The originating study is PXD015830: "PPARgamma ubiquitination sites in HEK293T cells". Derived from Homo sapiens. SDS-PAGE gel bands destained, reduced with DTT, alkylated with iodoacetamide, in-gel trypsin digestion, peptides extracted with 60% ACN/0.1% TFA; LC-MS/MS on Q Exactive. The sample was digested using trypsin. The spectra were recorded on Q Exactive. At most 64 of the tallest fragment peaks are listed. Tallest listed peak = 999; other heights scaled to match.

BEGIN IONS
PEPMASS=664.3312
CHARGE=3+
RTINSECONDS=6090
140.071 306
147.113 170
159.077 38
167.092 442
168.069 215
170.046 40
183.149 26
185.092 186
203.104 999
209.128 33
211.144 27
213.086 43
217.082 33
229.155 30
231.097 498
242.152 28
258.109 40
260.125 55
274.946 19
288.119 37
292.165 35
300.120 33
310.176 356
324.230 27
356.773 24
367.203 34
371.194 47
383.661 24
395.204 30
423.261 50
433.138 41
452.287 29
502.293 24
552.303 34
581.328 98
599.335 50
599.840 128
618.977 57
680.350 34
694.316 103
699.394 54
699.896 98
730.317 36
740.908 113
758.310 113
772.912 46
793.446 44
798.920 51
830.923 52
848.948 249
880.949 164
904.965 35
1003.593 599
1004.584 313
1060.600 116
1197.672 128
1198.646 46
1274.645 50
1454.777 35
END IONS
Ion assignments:
- 147.113: y1 +K
- 310.176: y2 +Y
- 423.261: y3 +I
- 552.303: y4 +E
- 793.446: y6 +LQ
- 1003.593: y8 +PL
- 502.293: y8^2+
- 1197.672: y9 +H(cam)
- 599.335: y9^2+
- 699.394: y11^2+ +SL
- 772.912: y12^2+ +M(ox)
- 880.949: y14^2+ +TD
- 231.097: b2 +TE
- 292.165: y2-H2O
- 740.908: y12-CH4SO^2+
- 848.948: y14-CH4SO^2+
- 213.086: b2-H2O
- 203.104: a2
- 183.149: int PL-CO
- 211.144: int PL
- 217.082: int TD
- 242.152: int LQ
- 258.109: int QE
- 324.230: int PLL
- 371.194: int LQE
- 395.204: int SLH(cam)
- 452.287: int PLLQ
- 581.328: int PLLQE
Sequence: TETDM(ox)SLH(cam)PLLQEIYK 0.90
Mods: oxidation on M5 and carbamidomethylation on H8
Calculated mass: 1989.9717 Da
Intensity explained: 59%
Bonds covered: 10 of 15
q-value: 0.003
Protein's organism: Homo sapiens